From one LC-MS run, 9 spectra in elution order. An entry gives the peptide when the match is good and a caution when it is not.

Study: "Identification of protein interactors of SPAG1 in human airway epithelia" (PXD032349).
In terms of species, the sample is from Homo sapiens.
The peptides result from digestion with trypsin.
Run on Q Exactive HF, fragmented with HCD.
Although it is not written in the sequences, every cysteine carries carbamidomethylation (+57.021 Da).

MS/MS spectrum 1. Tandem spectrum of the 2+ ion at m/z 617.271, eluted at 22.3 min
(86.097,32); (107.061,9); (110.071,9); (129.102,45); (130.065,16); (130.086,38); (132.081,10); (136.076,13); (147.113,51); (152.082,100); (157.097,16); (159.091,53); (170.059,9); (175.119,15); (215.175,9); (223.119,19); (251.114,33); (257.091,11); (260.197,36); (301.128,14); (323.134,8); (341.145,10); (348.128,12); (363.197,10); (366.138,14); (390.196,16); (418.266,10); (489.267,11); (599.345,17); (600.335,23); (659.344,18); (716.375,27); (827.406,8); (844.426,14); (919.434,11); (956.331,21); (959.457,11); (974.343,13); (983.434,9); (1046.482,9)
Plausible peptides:
* (ac)-HADYTNDDLK (35%)
Ions assigned:
m/z 86.097: immonium L/I
m/z 110.071: immonium H
m/z 129.102: y1-H2O
m/z 130.086: y1-NH3
m/z 136.076: immonium Y
m/z 147.113: y1
m/z 152.082: a1
m/z 223.119: a2
m/z 251.114: b2
m/z 260.197: y2
m/z 348.128: b3-H2O
m/z 366.138: b3
m/z 956.331: b8-H2O
m/z 974.343: b8
m/z 983.434: y8

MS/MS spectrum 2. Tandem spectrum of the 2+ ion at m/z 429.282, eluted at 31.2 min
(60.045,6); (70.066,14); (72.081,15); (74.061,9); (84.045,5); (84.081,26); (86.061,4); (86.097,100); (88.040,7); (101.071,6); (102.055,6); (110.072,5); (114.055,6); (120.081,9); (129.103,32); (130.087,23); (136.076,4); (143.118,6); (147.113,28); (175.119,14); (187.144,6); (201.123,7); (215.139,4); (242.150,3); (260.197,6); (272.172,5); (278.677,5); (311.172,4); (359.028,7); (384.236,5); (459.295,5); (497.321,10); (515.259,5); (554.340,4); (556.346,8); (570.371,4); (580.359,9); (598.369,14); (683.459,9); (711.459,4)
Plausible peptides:
* (ac)-GKRLTLK (80%)
Ions assigned:
m/z 74.061: immonium T
m/z 84.081: immonium K-NH3
m/z 86.097: immonium L/I
m/z 129.103: y1-H2O
m/z 130.087: y1-NH3
m/z 147.113: y1
m/z 187.144: LT-CO internal
m/z 215.139: LT internal
m/z 260.197: y2
m/z 384.236: b3
m/z 497.321: b4
m/z 570.371: a5
m/z 580.359: b5-H2O
m/z 598.369: b5
m/z 683.459: a6
m/z 711.459: b6

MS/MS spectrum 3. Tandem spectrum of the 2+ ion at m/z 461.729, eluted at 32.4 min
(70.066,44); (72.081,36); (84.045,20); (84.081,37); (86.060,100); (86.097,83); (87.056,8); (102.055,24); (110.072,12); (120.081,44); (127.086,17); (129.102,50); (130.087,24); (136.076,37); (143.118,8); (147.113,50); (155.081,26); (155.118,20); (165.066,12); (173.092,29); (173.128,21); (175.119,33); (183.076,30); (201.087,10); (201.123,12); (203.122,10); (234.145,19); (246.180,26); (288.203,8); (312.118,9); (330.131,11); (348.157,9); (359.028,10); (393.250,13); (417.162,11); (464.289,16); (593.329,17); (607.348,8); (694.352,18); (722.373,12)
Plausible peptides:
* (ac)-ASEEAFVK (90%)
Ions assigned:
m/z 72.081: immonium V
m/z 84.045: immonium E-H2O
m/z 84.081: immonium K-NH3
m/z 86.060: a1
m/z 102.055: immonium E
m/z 120.081: immonium F
m/z 129.102: y1-H2O
m/z 130.087: y1-NH3
m/z 147.113: y1
m/z 173.092: a2
m/z 183.076: b2-H2O
m/z 201.087: b2
m/z 246.180: y2
m/z 312.118: b3-H2O
m/z 330.131: b3
m/z 348.157: EAF internal
m/z 393.250: y3
m/z 417.162: SEEA internal
m/z 464.289: y4
m/z 593.329: y5
m/z 722.373: y6

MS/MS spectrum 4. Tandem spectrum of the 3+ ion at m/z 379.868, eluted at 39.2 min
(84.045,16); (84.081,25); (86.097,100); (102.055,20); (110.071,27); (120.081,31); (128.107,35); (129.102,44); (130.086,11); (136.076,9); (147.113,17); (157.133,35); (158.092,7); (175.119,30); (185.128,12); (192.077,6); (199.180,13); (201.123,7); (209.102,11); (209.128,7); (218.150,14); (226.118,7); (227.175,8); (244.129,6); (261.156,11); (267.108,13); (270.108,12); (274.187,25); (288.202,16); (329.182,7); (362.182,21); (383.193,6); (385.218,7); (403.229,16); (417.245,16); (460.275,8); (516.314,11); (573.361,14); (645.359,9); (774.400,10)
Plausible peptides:
* (ac)-LAHEELEVR (70%)
Ions assigned:
m/z 84.045: immonium E-H2O
m/z 86.097: immonium L/I
m/z 102.055: immonium E
m/z 110.071: immonium H
m/z 128.107: a1
m/z 158.092: y1-NH3
m/z 175.119: y1
m/z 209.102: AH internal
m/z 209.128: b2-H2O
m/z 267.108: HE internal
m/z 274.187: y2
m/z 385.218: y3-H2O
m/z 403.229: y3
m/z 516.314: y4
m/z 645.359: y5
m/z 774.400: y6

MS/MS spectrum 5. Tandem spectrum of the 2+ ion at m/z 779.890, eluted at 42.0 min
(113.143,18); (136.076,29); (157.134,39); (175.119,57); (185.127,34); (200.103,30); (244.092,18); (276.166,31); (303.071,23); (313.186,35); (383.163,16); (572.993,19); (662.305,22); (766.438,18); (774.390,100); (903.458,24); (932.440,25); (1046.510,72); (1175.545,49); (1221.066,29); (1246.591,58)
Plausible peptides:
* LAQAEE(me)QLEQETR (90%)
Ions assigned:
m/z 157.134: a2
m/z 175.119: y1
m/z 185.127: b2
m/z 200.103: AQ internal
m/z 276.166: y2
m/z 313.186: b3
m/z 662.305: y5
m/z 903.458: y7
m/z 1046.510: y8
m/z 1175.545: y9
m/z 1246.591: y10

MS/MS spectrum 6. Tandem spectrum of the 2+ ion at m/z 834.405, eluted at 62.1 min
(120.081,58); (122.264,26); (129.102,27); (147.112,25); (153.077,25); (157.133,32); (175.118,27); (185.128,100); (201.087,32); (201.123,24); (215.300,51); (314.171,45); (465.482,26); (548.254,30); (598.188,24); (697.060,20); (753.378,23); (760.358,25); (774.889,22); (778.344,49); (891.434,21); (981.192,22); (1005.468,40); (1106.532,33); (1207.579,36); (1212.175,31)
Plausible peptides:
* IAEFTTNLTEE(me)EEK (30%)
* IAEFTTNLTEEE(me)EK (30%)
* IAEFTTNLTEEEE(me)K (30%)
Same sequence; the site is what is uncertain.
Ions assigned (best match):
m/z 120.081: immonium F
m/z 129.102: y1-H2O
m/z 147.112: y1
m/z 157.133: a2
m/z 185.128: b2
m/z 201.087: AE internal
m/z 314.171: b3
m/z 548.254: y4
m/z 760.358: b7-NH3
m/z 778.344: y6
m/z 891.434: y7
m/z 1005.468: y8
m/z 1106.532: y9
m/z 1207.579: y10

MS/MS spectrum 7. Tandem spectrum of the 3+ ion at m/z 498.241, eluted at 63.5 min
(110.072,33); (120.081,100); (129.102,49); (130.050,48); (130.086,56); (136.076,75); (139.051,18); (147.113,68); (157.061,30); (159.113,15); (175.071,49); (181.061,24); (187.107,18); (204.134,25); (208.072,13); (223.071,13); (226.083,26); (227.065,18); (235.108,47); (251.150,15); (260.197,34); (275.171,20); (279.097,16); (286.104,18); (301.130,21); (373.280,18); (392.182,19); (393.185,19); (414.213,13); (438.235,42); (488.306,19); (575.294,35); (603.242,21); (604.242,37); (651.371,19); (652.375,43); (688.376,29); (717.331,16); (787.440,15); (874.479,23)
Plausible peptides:
* (ac)-DQADFSVLHYAGK (85%)
Ions assigned:
m/z 110.072: immonium H
m/z 120.081: immonium F
m/z 129.102: y1-H2O
m/z 130.050: a1
m/z 130.086: y1-NH3
m/z 136.076: immonium Y
m/z 147.113: y1
m/z 187.107: y2-NH3
m/z 204.134: y2
m/z 235.108: FS internal
m/z 251.150: LH internal
m/z 275.171: y3
m/z 286.104: b2
m/z 301.130: HY internal
m/z 414.213: LHY internal
m/z 438.235: y4
m/z 575.294: y5
m/z 688.376: y6
m/z 787.440: y7
m/z 874.479: y8

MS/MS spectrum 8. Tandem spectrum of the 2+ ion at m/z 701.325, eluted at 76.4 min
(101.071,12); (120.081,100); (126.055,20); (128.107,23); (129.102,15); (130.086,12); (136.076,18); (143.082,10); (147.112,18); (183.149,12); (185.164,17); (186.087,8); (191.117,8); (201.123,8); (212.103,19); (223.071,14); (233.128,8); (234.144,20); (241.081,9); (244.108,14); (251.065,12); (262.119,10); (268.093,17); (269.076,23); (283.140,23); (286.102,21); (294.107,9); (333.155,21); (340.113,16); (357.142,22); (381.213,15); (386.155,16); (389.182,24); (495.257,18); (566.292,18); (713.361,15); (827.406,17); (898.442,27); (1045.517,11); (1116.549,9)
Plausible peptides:
* (ac)-QDAFANFANFSK (75%)
Ions assigned:
m/z 101.071: immonium Q
m/z 120.081: immonium F
m/z 129.102: y1-H2O
m/z 130.086: y1-NH3
m/z 143.082: a1
m/z 147.112: y1
m/z 186.087: AN internal
m/z 234.144: y2
m/z 262.119: NF internal
m/z 268.093: b2-H2O
m/z 269.076: b2-NH3
m/z 286.102: b2
m/z 333.155: FAN internal
m/z 340.113: b3-NH3
m/z 357.142: b3
m/z 381.213: y3
m/z 495.257: y4
m/z 566.292: y5
m/z 713.361: y6
m/z 827.406: y7
m/z 898.442: y8
m/z 1045.517: y9
m/z 1116.549: y10

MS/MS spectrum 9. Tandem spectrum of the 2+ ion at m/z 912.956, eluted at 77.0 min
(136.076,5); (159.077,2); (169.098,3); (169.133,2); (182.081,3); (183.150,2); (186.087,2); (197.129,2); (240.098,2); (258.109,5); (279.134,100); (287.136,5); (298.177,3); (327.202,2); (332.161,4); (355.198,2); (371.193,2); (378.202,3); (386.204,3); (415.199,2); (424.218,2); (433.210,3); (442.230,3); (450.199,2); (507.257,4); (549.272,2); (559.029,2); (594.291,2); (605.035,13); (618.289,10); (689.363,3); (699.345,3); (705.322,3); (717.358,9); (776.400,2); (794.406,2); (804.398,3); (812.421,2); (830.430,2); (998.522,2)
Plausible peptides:
* TSSISGPLSPAYTGQVPY (90%)
Ions assigned:
m/z 136.076: immonium Y
m/z 159.077: TG internal
m/z 169.098: PA internal
m/z 169.133: VP-CO internal
m/z 182.081: y1
m/z 186.087: GQ internal
m/z 197.129: VP internal
m/z 258.109: b3-H2O
m/z 279.134: y2
m/z 287.136: TGQ internal
m/z 298.177: PLS internal
m/z 332.161: PAY internal
m/z 355.198: ISGP internal
m/z 371.193: b4-H2O
m/z 378.202: y3
m/z 386.204: TGQV internal
m/z 433.210: PAYT internal
m/z 450.199: YTGQ internal
m/z 618.289: PAYTGQ internal
m/z 812.421: b9-H2O
m/z 830.430: b9
m/z 998.522: b11